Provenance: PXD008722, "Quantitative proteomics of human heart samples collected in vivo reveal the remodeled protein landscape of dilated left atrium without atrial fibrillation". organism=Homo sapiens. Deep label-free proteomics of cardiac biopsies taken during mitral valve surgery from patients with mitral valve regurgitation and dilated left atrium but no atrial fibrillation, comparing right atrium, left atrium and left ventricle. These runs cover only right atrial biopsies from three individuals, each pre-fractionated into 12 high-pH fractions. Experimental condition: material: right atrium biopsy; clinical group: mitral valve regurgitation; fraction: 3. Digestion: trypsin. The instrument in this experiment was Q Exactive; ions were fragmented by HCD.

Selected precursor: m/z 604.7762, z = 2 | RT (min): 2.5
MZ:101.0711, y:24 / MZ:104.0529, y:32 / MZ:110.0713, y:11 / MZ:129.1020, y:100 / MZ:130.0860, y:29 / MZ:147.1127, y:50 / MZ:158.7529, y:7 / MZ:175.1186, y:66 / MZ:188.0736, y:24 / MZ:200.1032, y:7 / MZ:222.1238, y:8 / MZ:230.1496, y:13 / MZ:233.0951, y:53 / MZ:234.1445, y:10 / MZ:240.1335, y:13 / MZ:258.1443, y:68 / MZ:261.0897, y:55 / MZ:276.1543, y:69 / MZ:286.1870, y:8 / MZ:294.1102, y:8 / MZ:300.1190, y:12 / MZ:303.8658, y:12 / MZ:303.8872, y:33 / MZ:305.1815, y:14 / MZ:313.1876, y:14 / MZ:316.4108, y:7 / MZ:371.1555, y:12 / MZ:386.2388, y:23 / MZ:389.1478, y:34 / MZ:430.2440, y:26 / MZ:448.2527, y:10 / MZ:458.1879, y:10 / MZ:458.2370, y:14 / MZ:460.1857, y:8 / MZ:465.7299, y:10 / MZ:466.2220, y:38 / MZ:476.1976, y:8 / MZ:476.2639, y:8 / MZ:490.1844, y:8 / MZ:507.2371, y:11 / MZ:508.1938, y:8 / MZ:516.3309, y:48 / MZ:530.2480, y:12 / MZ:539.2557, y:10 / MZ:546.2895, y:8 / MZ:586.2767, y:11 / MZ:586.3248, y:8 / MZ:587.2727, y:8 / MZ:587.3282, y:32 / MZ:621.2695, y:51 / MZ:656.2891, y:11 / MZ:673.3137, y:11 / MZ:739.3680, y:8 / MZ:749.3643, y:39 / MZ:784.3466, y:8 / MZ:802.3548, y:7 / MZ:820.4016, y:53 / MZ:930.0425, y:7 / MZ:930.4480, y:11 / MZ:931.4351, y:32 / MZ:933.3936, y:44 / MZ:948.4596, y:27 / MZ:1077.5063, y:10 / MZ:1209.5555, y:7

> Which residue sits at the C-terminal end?
Lysine [K].

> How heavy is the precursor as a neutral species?
1207.538 Da, where the mass equals 2 times (m/z − 1.00728).

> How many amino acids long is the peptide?
Residue count: 10.

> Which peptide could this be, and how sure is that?
MEQAKTEDEK [0.99]

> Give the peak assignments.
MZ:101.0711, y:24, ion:imm(Q) / MZ:104.0529, y:32, ion:imm(M) / MZ:110.0713, y:11, ion:none / MZ:129.1020, y:100, ion:y1-H2O / MZ:130.0860, y:29, ion:y1-NH3 / MZ:147.1127, y:50, ion:y1 / MZ:158.7529, y:7, ion:none / MZ:175.1186, y:66, ion:none / MZ:188.0736, y:24, ion:none / MZ:200.1032, y:7, ion:internal QA / MZ:222.1238, y:8, ion:none / MZ:230.1496, y:13, ion:internal KT / MZ:233.0951, y:53, ion:a2 / MZ:234.1445, y:10, ion:none / MZ:240.1335, y:13, ion:none / MZ:258.1443, y:68, ion:y2-H2O / MZ:261.0897, y:55, ion:b2 / MZ:276.1543, y:69, ion:y2 / MZ:286.1870, y:8, ion:none / MZ:294.1102, y:8, ion:none / MZ:300.1190, y:12, ion:none / MZ:303.8658, y:12, ion:none / MZ:303.8872, y:33, ion:none / MZ:305.1815, y:14, ion:none / MZ:313.1876, y:14, ion:none / MZ:316.4108, y:7, ion:none / MZ:371.1555, y:12, ion:none / MZ:386.2388, y:23, ion:none / MZ:389.1478, y:34, ion:b3 / MZ:430.2440, y:26, ion:none / MZ:448.2527, y:10, ion:none / MZ:458.1879, y:10, ion:none / MZ:458.2370, y:14, ion:none / MZ:460.1857, y:8, ion:b4 / MZ:465.7299, y:10, ion:y8-H2O++ / MZ:466.2220, y:38, ion:y8-NH3++ / MZ:476.1976, y:8, ion:none / MZ:476.2639, y:8, ion:none / MZ:490.1844, y:8, ion:none / MZ:507.2371, y:11, ion:none / MZ:508.1938, y:8, ion:none / MZ:516.3309, y:48, ion:none / MZ:530.2480, y:12, ion:y9-H2O++ / MZ:539.2557, y:10, ion:y9++ / MZ:546.2895, y:8, ion:none / MZ:586.2767, y:11, ion:none / MZ:586.3248, y:8, ion:none / MZ:587.2727, y:8, ion:none / MZ:587.3282, y:32, ion:none / MZ:621.2695, y:51, ion:y5 / MZ:656.2891, y:11, ion:none / MZ:673.3137, y:11, ion:none / MZ:739.3680, y:8, ion:none / MZ:749.3643, y:39, ion:y6 / MZ:784.3466, y:8, ion:none / MZ:802.3548, y:7, ion:none / MZ:820.4016, y:53, ion:y7 / MZ:930.0425, y:7, ion:none / MZ:930.4480, y:11, ion:y8-H2O / MZ:931.4351, y:32, ion:y8-NH3 / MZ:933.3936, y:44, ion:b8 / MZ:948.4596, y:27, ion:y8 / MZ:1077.5063, y:10, ion:y9 / MZ:1209.5555, y:7, ion:none

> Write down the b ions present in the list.
b2, b3, b4 and b8.

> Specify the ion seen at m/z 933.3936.
Identity of m/z 933.3936: b8 - the first 8 residues (MEQAKTED), charge 1+.